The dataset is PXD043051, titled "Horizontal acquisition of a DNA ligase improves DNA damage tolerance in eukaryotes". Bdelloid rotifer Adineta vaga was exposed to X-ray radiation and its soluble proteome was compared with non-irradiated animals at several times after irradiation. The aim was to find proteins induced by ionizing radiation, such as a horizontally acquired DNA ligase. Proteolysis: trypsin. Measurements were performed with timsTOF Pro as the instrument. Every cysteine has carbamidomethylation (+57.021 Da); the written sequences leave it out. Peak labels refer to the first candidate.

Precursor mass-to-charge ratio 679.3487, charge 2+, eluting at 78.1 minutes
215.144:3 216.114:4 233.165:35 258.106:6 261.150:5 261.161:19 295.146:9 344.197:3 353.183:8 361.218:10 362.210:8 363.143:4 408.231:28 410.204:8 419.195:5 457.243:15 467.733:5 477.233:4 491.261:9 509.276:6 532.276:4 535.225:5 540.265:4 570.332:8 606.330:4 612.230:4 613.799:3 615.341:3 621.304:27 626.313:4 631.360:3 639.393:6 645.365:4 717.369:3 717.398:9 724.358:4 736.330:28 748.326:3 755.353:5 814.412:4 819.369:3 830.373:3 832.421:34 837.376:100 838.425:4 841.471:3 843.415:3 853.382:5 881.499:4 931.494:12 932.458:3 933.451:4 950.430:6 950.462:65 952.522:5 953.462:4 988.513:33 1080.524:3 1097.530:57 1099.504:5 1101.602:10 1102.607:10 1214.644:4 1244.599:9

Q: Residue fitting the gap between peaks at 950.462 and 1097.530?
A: The spacing comes out at 147.068. That corresponds to phenylalanine (F), residue mass 147.068.

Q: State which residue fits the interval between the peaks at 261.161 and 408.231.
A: A difference of 147.070 is observed; it matches phenylalanine (F), residue mass 147.068.

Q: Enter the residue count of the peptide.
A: 11 residues long.

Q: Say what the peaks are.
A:
361.218 → y3
621.304 → y5
736.330 → y6
837.376 → y7
419.195 → y7++
950.462 → y8
1097.530 → y9
1244.599 → y10
261.161 → b2
408.231 → b3
344.197 → y3-NH3
819.369 → y7-H2O
932.458 → y8-H2O
540.265 → y9-H2O++
613.799 → y10-H2O++
233.165 → a2
295.146 → FF internal
362.210 → FLT internal
477.233 → FLTD internal
509.276 → FFLT internal

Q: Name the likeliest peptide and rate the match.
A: IFFLTDMEVSR
Match confidence: 99%

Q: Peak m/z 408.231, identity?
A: Identity of m/z 408.231: b3 - the first 3 residues (IFF), charge 1+.

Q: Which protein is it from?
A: RING-type domain-containing protein (JYZ213_LOCUS16879, A0A814I1B5, Adineta steineri), residues 238 to 248 (not unique: other genes encoding it, 5).

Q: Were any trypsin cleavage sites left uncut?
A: Zero missed sites.